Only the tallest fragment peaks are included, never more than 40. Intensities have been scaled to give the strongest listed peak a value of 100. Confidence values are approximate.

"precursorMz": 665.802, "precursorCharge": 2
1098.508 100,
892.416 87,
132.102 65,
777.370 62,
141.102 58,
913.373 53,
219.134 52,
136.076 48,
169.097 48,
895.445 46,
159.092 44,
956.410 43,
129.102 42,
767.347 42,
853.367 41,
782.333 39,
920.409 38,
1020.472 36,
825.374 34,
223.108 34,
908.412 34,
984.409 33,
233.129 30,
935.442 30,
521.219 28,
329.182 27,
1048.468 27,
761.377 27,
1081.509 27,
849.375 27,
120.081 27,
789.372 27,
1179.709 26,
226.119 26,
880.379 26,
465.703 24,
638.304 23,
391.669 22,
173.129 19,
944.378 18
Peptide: APYM(ox)RSMMQSL (prob. 65%); APYMRSM(ox)MQSL (prob. 35%)
The site of the modification is ambiguous.
Interpreted peaks, taking the likeliest candidate: 132.102 (y1+), 136.076 (imm(Y)), 141.102 (a2+), 169.097 (b2+), 219.134 (y2+), 329.182 (y3-H2O+), 782.333 (int PYM(ox)RSM), 789.372 (b7-CH4SO+), 825.374 (a7+), 853.367 (b7+), 920.409 (b8-CH4SO+), 935.442 (y8-CH4SO+), 956.410 (a8+), 984.409 (b8+), 1048.468 (b9-CH4SO+), 1098.508 (y9-CH4SO+)

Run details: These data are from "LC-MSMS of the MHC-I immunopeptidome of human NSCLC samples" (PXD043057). The sample originates from Homo sapiens. A protease was not used on the sample before the peptides were measured. These spectra were measured on orbitrap.